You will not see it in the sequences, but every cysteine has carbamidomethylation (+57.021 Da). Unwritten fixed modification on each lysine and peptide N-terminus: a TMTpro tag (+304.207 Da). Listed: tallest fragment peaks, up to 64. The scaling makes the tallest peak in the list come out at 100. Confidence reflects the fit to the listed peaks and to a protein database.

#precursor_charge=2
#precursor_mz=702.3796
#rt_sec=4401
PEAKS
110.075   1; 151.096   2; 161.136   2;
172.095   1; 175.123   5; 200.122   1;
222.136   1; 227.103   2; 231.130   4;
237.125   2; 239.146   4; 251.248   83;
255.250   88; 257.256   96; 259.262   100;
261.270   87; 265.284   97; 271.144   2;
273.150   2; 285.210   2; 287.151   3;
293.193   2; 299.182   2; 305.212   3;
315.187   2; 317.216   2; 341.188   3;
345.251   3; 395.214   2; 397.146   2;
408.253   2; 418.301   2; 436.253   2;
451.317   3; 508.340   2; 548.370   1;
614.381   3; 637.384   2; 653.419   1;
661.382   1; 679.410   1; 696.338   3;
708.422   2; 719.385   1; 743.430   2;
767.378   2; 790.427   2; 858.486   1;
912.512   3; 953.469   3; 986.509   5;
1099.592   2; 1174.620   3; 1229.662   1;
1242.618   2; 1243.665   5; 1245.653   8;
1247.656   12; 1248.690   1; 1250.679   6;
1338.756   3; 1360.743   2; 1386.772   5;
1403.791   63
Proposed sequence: MMEAEGK (prob. 90%)
Mods: only the fixed ones | Molecular formula: C47[13C]14H104N10[15N]4O18S2 | Matched intensity: 3%
Interpreted peaks: 305.212 [tag ion] | 408.253 [a(1)+] | 436.253 [b(1)+] | 451.317 [y(1)+] | 508.340 [y(2)+] | 637.384 [y(3)+] | 696.338 [b(3)+] | 708.422 [y(4)+] | 767.378 [b(4)+]

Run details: The analysed material came from Cricetulus griseus. Experimental condition: run type: fraction series; strain: CHO-K1 GS; material: cells; extract: tryptic peptides, high pH reversed-phase fraction; fraction: fraction 2. The protease here was trypsin. The instrument in this experiment was timsTOF Pro.